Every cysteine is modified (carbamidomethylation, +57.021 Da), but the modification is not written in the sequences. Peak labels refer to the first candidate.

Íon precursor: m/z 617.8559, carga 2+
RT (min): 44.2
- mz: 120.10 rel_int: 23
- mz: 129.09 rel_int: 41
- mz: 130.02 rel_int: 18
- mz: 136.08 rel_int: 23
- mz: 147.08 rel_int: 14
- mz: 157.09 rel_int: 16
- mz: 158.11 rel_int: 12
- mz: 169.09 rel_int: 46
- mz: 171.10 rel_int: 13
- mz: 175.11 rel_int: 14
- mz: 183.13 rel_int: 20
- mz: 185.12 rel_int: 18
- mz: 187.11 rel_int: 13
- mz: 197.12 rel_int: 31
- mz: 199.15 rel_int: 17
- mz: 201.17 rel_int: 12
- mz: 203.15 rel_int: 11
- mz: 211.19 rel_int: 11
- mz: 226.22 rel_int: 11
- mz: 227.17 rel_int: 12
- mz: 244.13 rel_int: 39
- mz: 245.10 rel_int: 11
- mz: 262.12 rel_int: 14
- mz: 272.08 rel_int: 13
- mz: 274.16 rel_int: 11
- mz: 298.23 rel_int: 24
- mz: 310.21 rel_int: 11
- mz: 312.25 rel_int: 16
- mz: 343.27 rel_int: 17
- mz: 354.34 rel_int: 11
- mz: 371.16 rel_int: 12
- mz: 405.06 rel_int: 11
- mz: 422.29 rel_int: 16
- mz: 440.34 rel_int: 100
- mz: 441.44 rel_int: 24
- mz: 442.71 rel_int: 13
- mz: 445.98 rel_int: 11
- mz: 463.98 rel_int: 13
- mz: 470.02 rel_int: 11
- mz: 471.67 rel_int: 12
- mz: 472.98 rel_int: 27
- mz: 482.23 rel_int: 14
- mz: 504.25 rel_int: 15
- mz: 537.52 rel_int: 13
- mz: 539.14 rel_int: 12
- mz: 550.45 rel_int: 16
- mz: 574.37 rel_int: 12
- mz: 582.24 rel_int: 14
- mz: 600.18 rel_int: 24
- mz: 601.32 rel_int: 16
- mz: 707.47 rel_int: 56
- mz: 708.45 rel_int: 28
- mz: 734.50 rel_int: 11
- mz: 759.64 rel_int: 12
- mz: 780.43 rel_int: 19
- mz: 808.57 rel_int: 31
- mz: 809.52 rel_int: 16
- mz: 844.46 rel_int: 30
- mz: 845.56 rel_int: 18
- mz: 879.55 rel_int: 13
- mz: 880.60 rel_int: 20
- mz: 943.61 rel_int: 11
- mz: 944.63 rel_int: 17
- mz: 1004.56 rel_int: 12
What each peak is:
129.09: y1-H2O
147.08: y1
203.15: a2
310.21: b3-H2O
343.27: y3
354.34: y7 2+
405.06: y8 2+
422.29: y4-H2O
440.34: y4
441.44: y4 13C
707.47: y7
708.45: y7 13C
808.57: y8
809.52: y8 13C
1004.56: y10
Rank 1: ETPVTPAVPPVK, probable; alternatively ETPVTPAVPVPK, unlikely
Modified residues: none | Elemental formula: C57H95N13O17 | Monoisotopic mass: 1233.6969 Da | Mass error: +0.3 ppm | Share of listed intensity explained: 33% | Backbone bonds with an ion: 6 of 11 | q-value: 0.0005 | Species: Mus musculus | Order not shown by the fragments: E1-T2, P3-V4, P6-V8, P10-V11

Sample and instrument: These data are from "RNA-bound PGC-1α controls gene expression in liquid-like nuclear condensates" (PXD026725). The biological material was derived from Mus musculus. The enzyme used for digestion was trypsin. Fragment m/z values are accurate only to about 0.5.